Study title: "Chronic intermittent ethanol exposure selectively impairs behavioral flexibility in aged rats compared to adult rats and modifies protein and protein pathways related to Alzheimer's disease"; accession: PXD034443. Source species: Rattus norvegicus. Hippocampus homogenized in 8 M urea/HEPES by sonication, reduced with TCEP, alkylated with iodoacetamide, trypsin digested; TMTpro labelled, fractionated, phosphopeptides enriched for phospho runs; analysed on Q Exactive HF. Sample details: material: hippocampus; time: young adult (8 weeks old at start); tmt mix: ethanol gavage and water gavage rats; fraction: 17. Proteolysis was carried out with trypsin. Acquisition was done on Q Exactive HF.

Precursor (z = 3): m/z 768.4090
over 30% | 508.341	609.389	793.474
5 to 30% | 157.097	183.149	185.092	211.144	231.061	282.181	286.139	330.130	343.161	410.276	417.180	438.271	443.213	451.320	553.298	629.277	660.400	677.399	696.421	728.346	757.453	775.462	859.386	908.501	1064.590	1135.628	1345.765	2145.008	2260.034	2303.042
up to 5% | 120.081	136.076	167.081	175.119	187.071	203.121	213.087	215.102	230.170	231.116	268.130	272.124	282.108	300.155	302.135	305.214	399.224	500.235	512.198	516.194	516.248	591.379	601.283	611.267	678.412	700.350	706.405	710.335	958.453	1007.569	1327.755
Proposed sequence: DDVIGEVMVPLAGVDPSTGK(tmtpro) (99%)
Calculated monoisotopic mass: 2302.2051 Da; Intensity explained: 86%; Backbone bonds with an ion: 17 of 19; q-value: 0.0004; From protein: Synaptotagmin-11 (Syt11, O08835); Residues: 254-273; Measured neutral mass: 2302.205 Da; Residues whose order the peaks leave open: P10-L11
What each peak is: 157.097 -> internal-GV | 167.081 -> internal-PS-H2O | 183.149 -> internal-PL-CO | 185.092 -> internal-PS | 187.071 -> internal-GE | 203.121 -> internal-VM-CO | 211.144 -> internal-PL | 213.087 -> internal-DP | 215.102 -> internal-DV | 231.061 -> b2 | 231.116 -> internal-VM | 268.130 -> internal-GEV-H2O | 272.124 -> internal-GVD | 282.181 -> internal-PLA | 286.139 -> internal-GEV | 300.155 -> internal-IGE | 302.135 -> a3 | 305.214 -> tag ion | 330.130 -> b3 | 343.161 -> internal-AGVD | 399.224 -> internal-VIGE | 417.180 -> internal-GEVM | 438.271 -> internal-PLAGV | 443.213 -> b4 | 451.320 -> y1 | 500.235 -> b5 | 508.341 -> y2 | 553.298 -> internal-PLAGVD | 591.379 -> y3-H2O | 601.283 -> a6 | 609.389 -> y3 | 611.267 -> b6-H2O | 629.277 -> b6 | 678.412 -> y4-H2O | 696.421 -> y4 | 700.350 -> a7 | 710.335 -> b7-H2O | 728.346 -> b7 | 775.462 -> y5-H2O | 793.474 -> y5 | 859.386 -> b8 | 908.501 -> y6 | 958.453 -> b9 | 1007.569 -> y7 | 1064.590 -> y8 | 1135.628 -> y9 | 1327.755 -> y11-H2O | 1345.765 -> y11